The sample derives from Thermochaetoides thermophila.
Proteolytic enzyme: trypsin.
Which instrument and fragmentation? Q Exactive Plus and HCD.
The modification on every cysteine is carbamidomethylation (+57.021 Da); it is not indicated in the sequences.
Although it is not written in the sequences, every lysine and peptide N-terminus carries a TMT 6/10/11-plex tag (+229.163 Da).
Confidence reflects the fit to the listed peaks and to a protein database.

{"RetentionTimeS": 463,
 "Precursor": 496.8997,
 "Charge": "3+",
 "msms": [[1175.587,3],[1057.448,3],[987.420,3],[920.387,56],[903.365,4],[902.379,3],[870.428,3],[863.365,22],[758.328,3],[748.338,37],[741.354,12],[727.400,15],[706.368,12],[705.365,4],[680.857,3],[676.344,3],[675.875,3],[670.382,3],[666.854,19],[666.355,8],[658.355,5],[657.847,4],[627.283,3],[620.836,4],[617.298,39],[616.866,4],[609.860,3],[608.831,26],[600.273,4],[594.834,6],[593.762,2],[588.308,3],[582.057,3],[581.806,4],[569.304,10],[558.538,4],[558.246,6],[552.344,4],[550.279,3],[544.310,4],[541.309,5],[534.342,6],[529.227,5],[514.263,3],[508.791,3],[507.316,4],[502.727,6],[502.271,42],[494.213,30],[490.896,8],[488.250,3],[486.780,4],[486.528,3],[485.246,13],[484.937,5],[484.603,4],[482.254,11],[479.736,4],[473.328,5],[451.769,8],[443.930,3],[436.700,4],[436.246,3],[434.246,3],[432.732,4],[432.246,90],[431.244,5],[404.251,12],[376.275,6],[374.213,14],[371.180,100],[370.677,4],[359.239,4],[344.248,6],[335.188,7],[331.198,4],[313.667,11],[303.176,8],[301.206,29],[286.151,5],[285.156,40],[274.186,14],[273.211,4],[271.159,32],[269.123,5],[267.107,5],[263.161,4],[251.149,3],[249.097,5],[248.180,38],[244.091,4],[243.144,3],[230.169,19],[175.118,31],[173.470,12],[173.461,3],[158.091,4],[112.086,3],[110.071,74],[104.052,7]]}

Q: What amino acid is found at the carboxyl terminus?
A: Arginine, symbol R.

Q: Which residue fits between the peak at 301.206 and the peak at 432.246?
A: Gap 131.040: methionine (M), residue mass 131.040.

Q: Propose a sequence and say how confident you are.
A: AMHGDMDQAQR [0.99]

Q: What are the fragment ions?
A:
371.180,b5++
432.246,b2
110.071,imm. H
920.387,y8
502.271,y4
285.156,b3++
617.298,y5
748.338,y6
175.118,y1
494.213,b7++
301.206,b1
863.365,y7
230.169,whole tag
374.213,y3
485.246,y4-NH3
741.354,b5
404.251,a2
313.667,b4++
569.304,b3
303.176,y2
490.896,prec-H2O+++
104.052,imm. M
558.246,b8++
529.227,y9++
286.151,y2-NH3
541.309,a3
158.091,y1-NH3
436.700,b6++
273.211,a1
600.273,y5-NH3
903.365,y8-NH3
244.091,int(DQ)
112.086,imm. R-NH3
987.420,b7
902.379,y8-H2O
1057.448,y9
593.762,b9++

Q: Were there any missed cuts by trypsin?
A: There are none.